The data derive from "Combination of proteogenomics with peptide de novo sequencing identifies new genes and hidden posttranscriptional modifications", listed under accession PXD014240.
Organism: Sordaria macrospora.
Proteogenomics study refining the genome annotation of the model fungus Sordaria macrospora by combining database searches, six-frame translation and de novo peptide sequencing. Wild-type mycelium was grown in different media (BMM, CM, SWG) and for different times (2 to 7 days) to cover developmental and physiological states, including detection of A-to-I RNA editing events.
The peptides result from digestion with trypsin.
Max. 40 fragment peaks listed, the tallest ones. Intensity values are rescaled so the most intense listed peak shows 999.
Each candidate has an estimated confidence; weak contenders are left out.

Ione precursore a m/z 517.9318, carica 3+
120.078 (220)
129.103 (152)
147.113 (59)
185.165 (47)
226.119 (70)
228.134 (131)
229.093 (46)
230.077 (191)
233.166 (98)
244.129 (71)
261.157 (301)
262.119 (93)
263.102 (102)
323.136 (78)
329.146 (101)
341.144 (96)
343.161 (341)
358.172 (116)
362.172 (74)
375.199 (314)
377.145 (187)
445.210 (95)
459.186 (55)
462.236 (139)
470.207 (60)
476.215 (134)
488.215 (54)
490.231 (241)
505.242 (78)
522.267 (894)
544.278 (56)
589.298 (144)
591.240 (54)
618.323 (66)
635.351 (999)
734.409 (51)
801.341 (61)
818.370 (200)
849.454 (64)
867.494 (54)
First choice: LNDFVNDVIFNNK 0.99
Modifications: none | Chemical formula: C70H106N18O22 | Calculated mass: 1550.7729 Da | Precursor error: +0.4 ppm | Matched intensity: 86% | Protein match: Carnitine O-acetyltransferase, mitochondrial (SMACR_01845, A0A8S9A5W8) | Location: 371-383
Interpreted peaks: y(5) 635.351 | y(4) 522.267 | b(3) 343.161 | y(3) 375.199 | y(2) 261.157 | b(4) 490.231 | immonium F 120.078 | b(7) 818.370 | internal ND 230.077 | internal NDF 377.145 | y(1)-H2O 129.103 | b(5) 589.298 | a(4) 462.236 | internal NDFV 476.215 | b(2) 228.134 | y(3)-NH3 358.172 | internal DF 263.102 | internal VND 329.146 | internal FN 262.119 | y(4)-NH3 505.242 | internal DFV 362.172 | y(2)-NH3 244.129 | y(5)-NH3 618.323 | y(7) 849.454 | b(7)-NH3 801.341 | y(1) 147.113 | internal NN 229.093